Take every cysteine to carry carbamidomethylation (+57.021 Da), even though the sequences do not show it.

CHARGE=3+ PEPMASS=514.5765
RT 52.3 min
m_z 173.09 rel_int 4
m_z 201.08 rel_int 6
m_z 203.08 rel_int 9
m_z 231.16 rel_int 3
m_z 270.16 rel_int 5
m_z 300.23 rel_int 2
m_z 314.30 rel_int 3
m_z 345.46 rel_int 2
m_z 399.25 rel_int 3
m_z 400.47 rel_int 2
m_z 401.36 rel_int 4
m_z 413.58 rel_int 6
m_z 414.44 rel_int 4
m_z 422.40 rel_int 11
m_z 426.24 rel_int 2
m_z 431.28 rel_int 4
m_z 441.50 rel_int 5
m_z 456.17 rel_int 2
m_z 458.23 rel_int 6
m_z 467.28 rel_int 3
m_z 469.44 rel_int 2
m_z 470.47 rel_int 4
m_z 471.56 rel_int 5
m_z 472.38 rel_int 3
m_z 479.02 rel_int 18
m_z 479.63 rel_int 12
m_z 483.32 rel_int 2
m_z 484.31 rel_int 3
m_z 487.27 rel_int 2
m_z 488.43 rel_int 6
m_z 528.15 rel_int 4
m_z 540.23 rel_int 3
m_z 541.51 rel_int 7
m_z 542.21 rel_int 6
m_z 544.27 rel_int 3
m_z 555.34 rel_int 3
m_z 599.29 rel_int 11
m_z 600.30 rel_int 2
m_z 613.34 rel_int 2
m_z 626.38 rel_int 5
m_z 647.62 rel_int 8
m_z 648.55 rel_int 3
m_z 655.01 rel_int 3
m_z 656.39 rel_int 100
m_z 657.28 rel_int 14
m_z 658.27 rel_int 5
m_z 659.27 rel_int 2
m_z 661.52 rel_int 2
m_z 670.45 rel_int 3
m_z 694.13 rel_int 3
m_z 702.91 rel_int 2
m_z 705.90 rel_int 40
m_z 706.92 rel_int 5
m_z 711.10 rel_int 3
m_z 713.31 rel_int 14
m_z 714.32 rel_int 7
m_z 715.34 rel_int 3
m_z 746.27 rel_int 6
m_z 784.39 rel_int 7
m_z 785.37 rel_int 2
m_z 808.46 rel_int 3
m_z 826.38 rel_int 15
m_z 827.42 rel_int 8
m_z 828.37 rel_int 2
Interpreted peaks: y2 270.16; y3 399.25; y4 528.15; y5 599.29; y6 746.27; y11 2+ 656.39; y12 2+ 705.90; b2 231.16; a2 203.08; y11-H2O 2+ or y11-NH3 2+ 647.62; y5 13C 600.30
Proposed peptides:
1. MVNDAEK[Label:13C(6)15N(2)]FAEEDK[Label:13C(6)15N(2)] - almost certain
Chemical formula: C52[13C]12H100N12[15N]4O25S
Precursor error: +1.7 ppm
Explained intensity: 43%
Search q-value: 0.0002
Protein match: Endoplasmic reticulum chaperone BiP (HSPA5, P11021)
Position in protein: 541-553
Residues whose order the peaks leave open: N3-K7, D12-K13

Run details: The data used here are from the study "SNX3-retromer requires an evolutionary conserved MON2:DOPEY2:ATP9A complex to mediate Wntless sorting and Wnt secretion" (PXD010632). Organism: Homo sapiens. Proteins were subjected to digestion with trypsin. Instrument used: LTQ Orbitrap Velos. Fragmentation used: CID. The fragment scans are low resolution (about ±0.5 m/z).